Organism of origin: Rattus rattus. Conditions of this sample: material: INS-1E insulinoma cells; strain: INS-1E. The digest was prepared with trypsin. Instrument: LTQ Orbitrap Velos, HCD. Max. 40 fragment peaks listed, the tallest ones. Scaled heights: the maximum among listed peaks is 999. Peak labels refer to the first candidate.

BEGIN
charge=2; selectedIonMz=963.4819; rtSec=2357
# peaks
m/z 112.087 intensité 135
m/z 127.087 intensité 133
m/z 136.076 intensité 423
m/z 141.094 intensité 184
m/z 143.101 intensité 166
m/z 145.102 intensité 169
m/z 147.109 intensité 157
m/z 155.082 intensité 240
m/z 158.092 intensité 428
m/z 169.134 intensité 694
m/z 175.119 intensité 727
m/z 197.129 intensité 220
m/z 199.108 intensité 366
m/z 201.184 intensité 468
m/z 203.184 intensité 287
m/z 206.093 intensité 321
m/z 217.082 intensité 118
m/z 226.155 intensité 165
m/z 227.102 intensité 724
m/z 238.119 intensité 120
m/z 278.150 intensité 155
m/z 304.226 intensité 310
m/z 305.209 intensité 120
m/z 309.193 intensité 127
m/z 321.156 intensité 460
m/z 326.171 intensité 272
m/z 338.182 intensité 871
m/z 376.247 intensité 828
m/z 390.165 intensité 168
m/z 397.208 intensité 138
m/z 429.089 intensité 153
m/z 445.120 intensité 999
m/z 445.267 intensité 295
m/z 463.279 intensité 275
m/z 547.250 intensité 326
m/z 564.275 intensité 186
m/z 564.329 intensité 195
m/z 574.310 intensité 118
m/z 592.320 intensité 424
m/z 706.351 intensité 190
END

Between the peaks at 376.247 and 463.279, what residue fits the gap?
Between the peaks lies a gap of 87.032, matching serine (S), for which the residue mass is 87.032.

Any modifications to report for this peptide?
Affirmative: an iTRAQ 8-plex tag on the N-terminus and oxidation on M5.

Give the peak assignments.
m/z 112.09: Imm-R-NH3
m/z 127.09: int. GP-CO
m/z 136.08: Imm-Y
m/z 155.08: int. GP
m/z 158.09: y_1-NH3
m/z 169.13: int. PV-CO
m/z 175.12: y_1
m/z 197.13: int. PV
m/z 199.11: int. PE-CO
m/z 217.08: int. SE
m/z 227.10: int. PE
m/z 305.21: intact tag
m/z 321.16: y_2-NH3
m/z 326.17: int. PVE
m/z 338.18: y_2
m/z 376.25: b_1
m/z 390.17: int. PEY
m/z 397.21: int. PVEA
m/z 445.27: b_2-H2O
m/z 463.28: b_2
m/z 547.25: y_4-NH3
m/z 564.28: y_4
m/z 564.33: a_3
m/z 574.31: b_3-H2O
m/z 592.32: b_3
m/z 706.35: y_6

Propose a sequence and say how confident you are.
(itraq8)-ASEVM(ox)GPVEAAPEYR
Assignment confidence: high
Other candidates: -